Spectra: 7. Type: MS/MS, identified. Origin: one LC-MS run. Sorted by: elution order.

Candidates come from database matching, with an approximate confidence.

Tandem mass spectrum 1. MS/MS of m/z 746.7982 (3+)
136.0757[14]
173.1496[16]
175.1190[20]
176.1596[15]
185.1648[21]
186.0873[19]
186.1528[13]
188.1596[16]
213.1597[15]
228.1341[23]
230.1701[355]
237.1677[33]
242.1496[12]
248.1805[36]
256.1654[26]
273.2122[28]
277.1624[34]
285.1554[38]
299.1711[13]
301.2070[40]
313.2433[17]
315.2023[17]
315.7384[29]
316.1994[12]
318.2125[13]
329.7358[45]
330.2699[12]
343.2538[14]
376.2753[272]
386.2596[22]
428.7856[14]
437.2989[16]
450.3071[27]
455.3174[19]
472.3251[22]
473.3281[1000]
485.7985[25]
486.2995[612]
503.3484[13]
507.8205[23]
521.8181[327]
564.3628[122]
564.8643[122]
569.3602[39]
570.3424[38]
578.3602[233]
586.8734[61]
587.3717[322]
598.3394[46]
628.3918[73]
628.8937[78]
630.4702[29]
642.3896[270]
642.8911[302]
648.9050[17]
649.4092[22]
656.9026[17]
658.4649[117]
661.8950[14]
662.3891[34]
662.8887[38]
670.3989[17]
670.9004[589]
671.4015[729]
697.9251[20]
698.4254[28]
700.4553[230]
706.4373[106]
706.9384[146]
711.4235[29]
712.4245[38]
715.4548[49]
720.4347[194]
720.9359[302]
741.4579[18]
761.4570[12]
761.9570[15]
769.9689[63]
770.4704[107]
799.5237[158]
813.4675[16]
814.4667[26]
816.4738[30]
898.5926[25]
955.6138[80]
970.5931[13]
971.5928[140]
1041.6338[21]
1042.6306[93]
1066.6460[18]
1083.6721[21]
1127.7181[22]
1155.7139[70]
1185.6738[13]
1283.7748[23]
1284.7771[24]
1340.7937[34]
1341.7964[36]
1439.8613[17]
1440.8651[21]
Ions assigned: {"376.2753": "y1", "473.3281": "y2", "237.1677": "y2++", "587.3717": "y3", "700.4553": "y4", "799.5237": "y5", "898.5926": "y6", "955.6138": "y7", "1083.6721": "y8", "301.2070": "b1", "658.4649": "b2", "329.7358": "b2++", "428.7856": "b4++", "971.5928": "b5", "486.2995": "b5++", "1042.6306": "b6", "521.8181": "b6++", "1155.7139": "b7", "578.3602": "b7++", "1283.7748": "b8", "642.3896": "b8++", "1340.7937": "b9", "670.9004": "b9++", "1439.8613": "b10", "720.4347": "b10++", "769.9689": "b11++", "455.3174": "y2-H2O", "570.3424": "y3-NH3", "1066.6460": "y8-NH3", "569.3602": "b7-H2O++", "661.8950": "b9-H2O++", "662.3891": "b9-NH3++", "711.4235": "b10-H2O++", "761.4570": "b11-NH3++", "273.2122": "a1", "630.4702": "a2", "1127.7181": "a7", "185.1648": "VL-CO internal", "186.0873": "QG internal", "213.1597": "VL internal", "228.1341": "LN internal", "242.1496": "LQ internal", "256.1654": "GVV internal", "285.1554": "QGV internal", "299.1711": "LQG internal", "230.1701": "whole tag", "642.8911": "b8++ isotope", "662.8887": "b9-NH3++ isotope", "671.4015": "b9++ isotope", "720.9359": "b10++ isotope", "761.9570": "b11-NH3++ isotope", "770.4704": "b11++ isotope", "1284.7771": "b8 isotope", "1341.7964": "b9 isotope", "1440.8651": "b10 isotope"}
Top candidate: [TMT6plex]-AK[TMT6plex]PTDALQGVVLNPK[TMT6plex] (prob. 99%)
Intensity explained: 83% | Taxon: Drosophila melanogaster

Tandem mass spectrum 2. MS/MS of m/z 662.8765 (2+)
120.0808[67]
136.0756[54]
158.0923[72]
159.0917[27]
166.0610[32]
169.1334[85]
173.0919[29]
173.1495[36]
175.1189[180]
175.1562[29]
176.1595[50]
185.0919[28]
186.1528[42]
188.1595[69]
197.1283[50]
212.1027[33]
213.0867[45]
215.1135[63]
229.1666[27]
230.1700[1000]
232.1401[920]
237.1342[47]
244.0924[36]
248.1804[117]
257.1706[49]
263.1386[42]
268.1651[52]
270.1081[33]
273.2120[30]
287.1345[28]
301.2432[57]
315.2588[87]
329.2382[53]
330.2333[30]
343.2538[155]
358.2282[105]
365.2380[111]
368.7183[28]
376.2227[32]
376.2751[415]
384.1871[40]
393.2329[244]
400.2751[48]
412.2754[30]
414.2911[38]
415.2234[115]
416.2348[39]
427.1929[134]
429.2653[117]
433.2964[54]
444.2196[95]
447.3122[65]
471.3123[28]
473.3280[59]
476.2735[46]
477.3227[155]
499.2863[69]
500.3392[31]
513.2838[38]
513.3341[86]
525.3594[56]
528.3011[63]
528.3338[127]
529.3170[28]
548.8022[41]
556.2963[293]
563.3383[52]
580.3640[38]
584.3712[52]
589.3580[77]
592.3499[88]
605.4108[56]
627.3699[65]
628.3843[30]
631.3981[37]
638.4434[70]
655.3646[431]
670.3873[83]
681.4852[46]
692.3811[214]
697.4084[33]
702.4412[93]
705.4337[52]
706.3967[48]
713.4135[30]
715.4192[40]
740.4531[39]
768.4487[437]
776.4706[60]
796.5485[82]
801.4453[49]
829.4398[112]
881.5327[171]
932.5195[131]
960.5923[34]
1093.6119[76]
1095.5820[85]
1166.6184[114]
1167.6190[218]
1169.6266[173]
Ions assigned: {"175.1189": "y1", "232.1401": "y2", "444.2196": "y4", "670.3873": "y6", "932.5195": "y8", "393.2329": "b1", "556.2963": "b2", "655.3646": "b3", "768.4487": "b4", "881.5327": "b5", "1093.6119": "b7", "158.0923": "y1-NH3", "215.1135": "y2-NH3", "427.1929": "y4-NH3", "376.2227": "y7-H2O++", "365.2380": "a1", "528.3011": "a2", "627.3699": "a3", "740.4531": "a4", "270.1081": "PDG internal", "136.0756": "imm Y", "230.1700": "whole tag"}
Top candidate: [TMT6plex]-YYVLLPDGR (prob. 99%)
Intensity explained: 47% | Taxon: Drosophila melanogaster

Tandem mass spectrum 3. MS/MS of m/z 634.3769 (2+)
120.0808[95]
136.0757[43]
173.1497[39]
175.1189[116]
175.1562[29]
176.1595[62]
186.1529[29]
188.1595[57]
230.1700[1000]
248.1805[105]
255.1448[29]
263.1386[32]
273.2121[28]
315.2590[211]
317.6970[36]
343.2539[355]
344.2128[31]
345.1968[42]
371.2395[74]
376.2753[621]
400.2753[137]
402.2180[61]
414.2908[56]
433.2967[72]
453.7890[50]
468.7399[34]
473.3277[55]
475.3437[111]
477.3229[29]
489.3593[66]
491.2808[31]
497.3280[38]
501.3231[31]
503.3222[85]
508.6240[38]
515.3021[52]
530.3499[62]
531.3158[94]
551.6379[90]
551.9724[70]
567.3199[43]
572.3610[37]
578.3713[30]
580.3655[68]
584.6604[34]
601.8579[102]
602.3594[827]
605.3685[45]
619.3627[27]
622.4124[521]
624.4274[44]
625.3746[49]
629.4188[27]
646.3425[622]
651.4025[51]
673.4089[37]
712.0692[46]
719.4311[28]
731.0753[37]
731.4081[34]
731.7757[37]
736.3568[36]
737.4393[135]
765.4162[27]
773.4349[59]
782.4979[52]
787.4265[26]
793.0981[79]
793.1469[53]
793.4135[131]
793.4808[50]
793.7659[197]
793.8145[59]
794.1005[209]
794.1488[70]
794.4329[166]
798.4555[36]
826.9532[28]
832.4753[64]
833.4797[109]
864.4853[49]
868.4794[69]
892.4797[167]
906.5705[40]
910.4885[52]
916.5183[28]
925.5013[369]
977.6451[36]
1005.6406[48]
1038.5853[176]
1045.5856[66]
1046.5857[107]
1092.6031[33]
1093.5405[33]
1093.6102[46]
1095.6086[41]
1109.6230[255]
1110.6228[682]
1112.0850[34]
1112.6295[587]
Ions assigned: {"376.2753": "y1", "475.3437": "y2", "622.4124": "y3", "737.4393": "y4", "868.4794": "y5", "925.5013": "y6", "343.2539": "b1", "400.2753": "b2", "531.3158": "b3", "646.3425": "b4", "793.4135": "b5", "892.4797": "b6", "719.4311": "y4-H2O", "315.2590": "a1", "503.3222": "a3", "765.4162": "a5", "864.4853": "a6", "625.3746": "precursor-H2O++", "120.0808": "imm F", "230.1700": "whole tag"}
Top candidate: [TMT6plex]-LGMDFVK[TMT6plex] (prob. 99%)
Intensity explained: 42% | Taxon: Drosophila melanogaster

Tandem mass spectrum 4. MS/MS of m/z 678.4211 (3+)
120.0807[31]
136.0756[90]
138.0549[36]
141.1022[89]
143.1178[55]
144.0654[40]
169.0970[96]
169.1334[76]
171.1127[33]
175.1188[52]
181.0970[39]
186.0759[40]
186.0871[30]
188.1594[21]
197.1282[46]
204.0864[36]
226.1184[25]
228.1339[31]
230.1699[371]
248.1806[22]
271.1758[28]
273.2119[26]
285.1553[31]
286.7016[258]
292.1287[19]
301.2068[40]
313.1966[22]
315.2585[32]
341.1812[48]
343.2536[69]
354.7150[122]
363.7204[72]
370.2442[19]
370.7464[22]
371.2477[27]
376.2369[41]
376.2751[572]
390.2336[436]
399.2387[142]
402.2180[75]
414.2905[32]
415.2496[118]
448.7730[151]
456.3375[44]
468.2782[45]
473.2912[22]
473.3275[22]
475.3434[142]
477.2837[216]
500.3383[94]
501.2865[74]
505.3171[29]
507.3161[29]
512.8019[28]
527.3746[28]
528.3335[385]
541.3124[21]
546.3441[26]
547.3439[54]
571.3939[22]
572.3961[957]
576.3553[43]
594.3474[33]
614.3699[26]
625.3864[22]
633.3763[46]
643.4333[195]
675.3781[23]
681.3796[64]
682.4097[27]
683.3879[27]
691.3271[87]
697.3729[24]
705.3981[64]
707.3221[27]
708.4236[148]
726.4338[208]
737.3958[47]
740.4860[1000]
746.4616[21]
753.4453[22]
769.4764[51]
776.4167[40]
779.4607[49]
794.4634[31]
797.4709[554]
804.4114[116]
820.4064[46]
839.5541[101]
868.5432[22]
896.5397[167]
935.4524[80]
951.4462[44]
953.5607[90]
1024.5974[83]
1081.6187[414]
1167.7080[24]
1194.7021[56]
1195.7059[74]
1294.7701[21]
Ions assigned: {"376.2751": "y1", "475.3434": "y2", "572.3961": "y3", "286.7016": "y3++", "643.4333": "y4", "740.4860": "y5", "370.7464": "y5++", "839.5541": "y6", "301.2068": "b1", "415.2496": "b2", "528.3335": "b3", "625.3864": "b4", "726.4338": "b5", "797.4709": "b6", "896.5397": "b7", "953.5607": "b8", "1024.5974": "b9", "1081.6187": "b10", "1194.7021": "b11", "708.4236": "b5-H2O", "779.4607": "b6-H2O", "273.2119": "a1", "500.3383": "a3", "769.4764": "a6", "868.5432": "a7", "141.1022": "PA-CO internal", "143.1178": "AV-CO internal", "169.0970": "PA internal", "169.1334": "VP-CO internal", "171.1127": "AV internal", "186.0871": "GAG internal", "197.1282": "VP internal", "228.1339": "NL internal", "285.1553": "VGAG internal", "230.1699": "whole tag", "1195.7059": "b11 isotope"}
Top candidate: [TMT6plex]-ANLPTAVGAGIVPAPVK[TMT6plex] (prob. 99%)
Intensity explained: 66%

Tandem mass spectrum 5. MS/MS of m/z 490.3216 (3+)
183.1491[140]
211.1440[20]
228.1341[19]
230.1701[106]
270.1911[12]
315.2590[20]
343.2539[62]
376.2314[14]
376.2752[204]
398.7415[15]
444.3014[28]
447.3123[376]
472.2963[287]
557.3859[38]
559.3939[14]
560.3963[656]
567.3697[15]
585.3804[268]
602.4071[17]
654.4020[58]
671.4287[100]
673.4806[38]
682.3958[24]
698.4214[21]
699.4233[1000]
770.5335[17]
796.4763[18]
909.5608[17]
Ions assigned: {"376.2752": "y1", "447.3123": "y2", "560.3963": "y3", "673.4806": "y4", "770.5335": "y5", "343.2539": "b1", "472.2963": "b2", "585.3804": "b3", "699.4233": "b4", "796.4763": "b5", "909.5608": "b6", "567.3697": "b3-H2O", "682.3958": "b4-NH3", "315.2590": "a1", "444.3014": "a2", "557.3859": "a3", "671.4287": "a4", "183.1491": "PI-CO internal", "211.1440": "PI internal", "228.1341": "LN internal", "230.1701": "whole tag"}
Top candidate: [TMT6plex]-LELNPILAK[TMT6plex] (prob. 99%)
Intensity explained: 96% | Taxon: Drosophila melanogaster

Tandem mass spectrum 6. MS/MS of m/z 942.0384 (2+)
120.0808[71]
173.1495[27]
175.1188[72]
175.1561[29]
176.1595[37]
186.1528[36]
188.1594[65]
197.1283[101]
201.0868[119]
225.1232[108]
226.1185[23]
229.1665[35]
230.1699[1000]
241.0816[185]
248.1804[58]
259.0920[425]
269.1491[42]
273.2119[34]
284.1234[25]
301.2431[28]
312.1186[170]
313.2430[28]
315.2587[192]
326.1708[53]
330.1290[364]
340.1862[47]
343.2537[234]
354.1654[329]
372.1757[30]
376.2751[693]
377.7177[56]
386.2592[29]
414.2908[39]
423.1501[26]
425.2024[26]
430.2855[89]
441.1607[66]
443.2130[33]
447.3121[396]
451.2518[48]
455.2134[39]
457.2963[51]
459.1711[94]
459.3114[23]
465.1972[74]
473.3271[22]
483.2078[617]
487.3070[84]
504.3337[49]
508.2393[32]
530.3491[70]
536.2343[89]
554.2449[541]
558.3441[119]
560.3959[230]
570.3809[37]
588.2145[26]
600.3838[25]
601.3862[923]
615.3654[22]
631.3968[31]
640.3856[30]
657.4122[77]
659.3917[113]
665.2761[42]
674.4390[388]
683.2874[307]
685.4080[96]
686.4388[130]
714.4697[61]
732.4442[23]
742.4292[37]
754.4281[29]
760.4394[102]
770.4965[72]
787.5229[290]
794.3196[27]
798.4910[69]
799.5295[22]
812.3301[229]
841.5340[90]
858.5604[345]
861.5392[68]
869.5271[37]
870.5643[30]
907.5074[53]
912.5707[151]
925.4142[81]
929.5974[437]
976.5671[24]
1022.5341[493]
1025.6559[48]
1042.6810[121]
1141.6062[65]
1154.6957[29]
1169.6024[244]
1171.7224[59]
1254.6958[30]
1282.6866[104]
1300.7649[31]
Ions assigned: {"376.2751": "y1", "504.3337": "y2", "601.3862": "y3", "714.4697": "y4", "861.5392": "y5", "976.5671": "y6", "343.2537": "b1", "430.2855": "b2", "487.3070": "b3", "558.3441": "b4", "659.3917": "b5", "760.4394": "b6", "907.5074": "b7", "1022.5341": "b8", "1169.6024": "b9", "1282.6866": "b10", "742.4292": "b6-H2O", "315.2587": "a1", "459.3114": "a3", "530.3491": "a4", "631.3968": "a5", "732.4442": "a6", "1141.6062": "a9", "1254.6958": "a10", "465.1972": "TTFD internal", "120.0808": "imm F", "230.1699": "whole tag"}
Top candidate: [TMT6plex]-ISGATTFDFIPQK[TMT6plex] (prob. 99%)
Intensity explained: 38% | Taxon: Drosophila melanogaster

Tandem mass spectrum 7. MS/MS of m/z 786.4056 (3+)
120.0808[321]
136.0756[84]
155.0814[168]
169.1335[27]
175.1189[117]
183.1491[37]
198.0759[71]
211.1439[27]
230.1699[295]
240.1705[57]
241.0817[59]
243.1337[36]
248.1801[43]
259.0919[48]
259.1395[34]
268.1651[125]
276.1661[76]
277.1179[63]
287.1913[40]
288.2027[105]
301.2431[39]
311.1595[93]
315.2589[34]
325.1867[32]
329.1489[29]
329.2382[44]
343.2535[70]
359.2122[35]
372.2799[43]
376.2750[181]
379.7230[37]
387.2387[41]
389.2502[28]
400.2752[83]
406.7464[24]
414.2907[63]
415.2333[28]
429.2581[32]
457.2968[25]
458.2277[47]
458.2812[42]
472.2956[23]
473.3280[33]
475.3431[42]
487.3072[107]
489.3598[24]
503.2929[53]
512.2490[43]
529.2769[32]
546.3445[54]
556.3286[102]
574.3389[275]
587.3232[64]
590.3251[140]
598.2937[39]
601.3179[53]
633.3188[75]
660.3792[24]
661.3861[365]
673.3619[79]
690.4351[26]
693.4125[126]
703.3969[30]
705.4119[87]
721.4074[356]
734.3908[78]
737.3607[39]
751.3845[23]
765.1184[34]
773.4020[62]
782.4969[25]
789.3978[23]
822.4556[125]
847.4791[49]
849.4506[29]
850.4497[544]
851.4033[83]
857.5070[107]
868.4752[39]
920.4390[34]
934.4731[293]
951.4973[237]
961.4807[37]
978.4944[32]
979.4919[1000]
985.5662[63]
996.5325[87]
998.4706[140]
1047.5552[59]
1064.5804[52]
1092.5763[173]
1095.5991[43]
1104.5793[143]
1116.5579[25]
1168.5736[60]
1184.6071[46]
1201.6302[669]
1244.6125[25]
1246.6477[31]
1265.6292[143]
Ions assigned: {"175.1189": "y1", "276.1661": "y2", "389.2502": "y3", "503.2929": "y4", "590.3251": "y5", "737.3607": "y6", "851.4033": "y7", "998.4706": "y8", "1168.5736": "y10", "1265.6292": "y11", "633.3188": "y11++", "287.1913": "b1", "400.2752": "b2", "487.3072": "b3", "574.3389": "b4", "721.4074": "b5", "850.4497": "b6", "979.4919": "b7", "1092.5763": "b8", "1246.6477": "b10", "259.1395": "y2-NH3", "673.3619": "y6-CH4SO", "934.4731": "y8-CH4SO", "1047.5552": "y9-CH4SO", "1104.5793": "y10-CH4SO", "1201.6302": "y11-CH4SO", "601.3179": "y11-CH4SO++", "556.3286": "b4-H2O", "703.3969": "b5-H2O", "961.4807": "b7-H2O", "372.2799": "a2", "546.3445": "a4", "693.4125": "a5", "822.4556": "a6", "951.4973": "a7", "1064.5804": "a8", "155.0814": "PG internal", "183.1491": "LP-CO internal", "211.1439": "LP internal", "241.0817": "EE-H2O internal", "243.1337": "EL internal", "259.0919": "EE internal", "268.1651": "LPG internal", "277.1179": "FE internal", "415.2333": "PGLF internal", "529.2769": "PGLFN internal", "120.0808": "imm F", "230.1699": "whole tag"}
Top candidate: [TMT6plex]-GLSSFEELPGLFNM[Oxidation]SNITR (prob. 99%)
Intensity explained: 71% | Taxon: Drosophila melanogaster

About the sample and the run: The sample was prepared from Drosophila melanogaster. The study asks how the skeletal muscle proteome of Drosophila changes with age, as part of work on the ubiquitin-conjugating enzyme UBE2D/eff in proteostasis. Thoraces from young (1-week) and old (8-week) male w1118 flies (5 biological replicates each) were TMT-labelled, pooled and fractionated, so every run holds all samples. The sample was digested using trypsin. Fragmentation by HCD; spectra measured on Orbitrap Fusion.